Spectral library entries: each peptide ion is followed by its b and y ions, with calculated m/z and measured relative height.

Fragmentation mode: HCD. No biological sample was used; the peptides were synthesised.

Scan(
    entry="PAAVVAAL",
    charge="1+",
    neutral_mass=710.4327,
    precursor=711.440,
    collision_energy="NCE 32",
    ions={
    169.097: (0.18, "b2"),
    203.139: (0.03, "y2"),
    240.134: (0.79, "b3"),
    274.176: (0.02, "y3"),
    339.203: (1.00, "b4"),
    373.245: (0.02, "y4"),
    438.271: (0.38, "b5"),
    509.308: (0.28, "b6"),
    580.345: (0.11, "b7")
}
)

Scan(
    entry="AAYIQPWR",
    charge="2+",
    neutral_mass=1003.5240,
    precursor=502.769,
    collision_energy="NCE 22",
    ions={
    143.081: (0.16, "b2"),
    175.119: (0.05, "y1"),
    293.658: (0.05, "y4^2"),
    306.145: (0.58, "b3"),
    350.200: (0.08, "y5^2"),
    361.198: (0.02, "y2"),
    419.229: (0.25, "b4"),
    431.732: (0.75, "y6^2"),
    458.251: (0.95, "y3"),
    467.251: (0.07, "y7^2"),
    547.287: (0.16, "b5"),
    586.310: (1.00, "y4"),
    699.394: (0.59, "y5"),
    830.420: (0.02, "b7"),
    862.457: (0.38, "y6"),
    933.494: (0.03, "y7")
}
)

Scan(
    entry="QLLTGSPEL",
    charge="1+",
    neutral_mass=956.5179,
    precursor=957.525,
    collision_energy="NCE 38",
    ions={
    132.102: (0.03, "y1"),
    242.150: (0.62, "b2"),
    261.145: (0.13, "y2"),
    355.234: (0.44, "b3"),
    358.197: (1.00, "y3"),
    445.229: (0.10, "y4"),
    456.282: (0.02, "b4"),
    513.303: (0.02, "b5"),
    600.335: (0.02, "b6")
}
)

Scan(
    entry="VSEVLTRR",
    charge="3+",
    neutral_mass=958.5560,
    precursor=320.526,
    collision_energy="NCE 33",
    ions={
    166.114: (0.01, "y2^2"),
    175.119: (1.00, "y1"),
    187.108: (0.15, "b2"),
    216.638: (0.03, "y3^2"),
    273.180: (0.11, "y4^2"),
    316.150: (0.13, "b3"),
    322.714: (0.38, "y5^2"),
    331.220: (0.04, "y2"),
    387.235: (0.20, "y6^2"),
    430.751: (0.72, "y7^2"),
    432.268: (0.10, "y3"),
    545.352: (0.16, "y4"),
    644.420: (0.07, "y5")
}
)

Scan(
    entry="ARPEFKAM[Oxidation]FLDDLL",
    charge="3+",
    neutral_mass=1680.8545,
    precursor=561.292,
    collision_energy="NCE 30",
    ions={
    132.102: (0.53, "y1"),
    228.146: (0.11, "b2"),
    245.186: (0.05, "y2"),
    454.241: (0.06, "b4"),
    474.242: (0.05, "b8^2"),
    547.776: (0.15, "b9^2"),
    601.309: (0.05, "b5"),
    604.318: (0.11, "b10^2"),
    661.832: (0.22, "b11^2"),
    719.345: (1.00, "b12^2"),
    729.404: (0.04, "b6"),
    735.392: (0.02, "y6"),
    775.887: (0.14, "b13^2"),
    800.441: (0.04, "b7"),
    947.477: (0.03, "b8")
}
)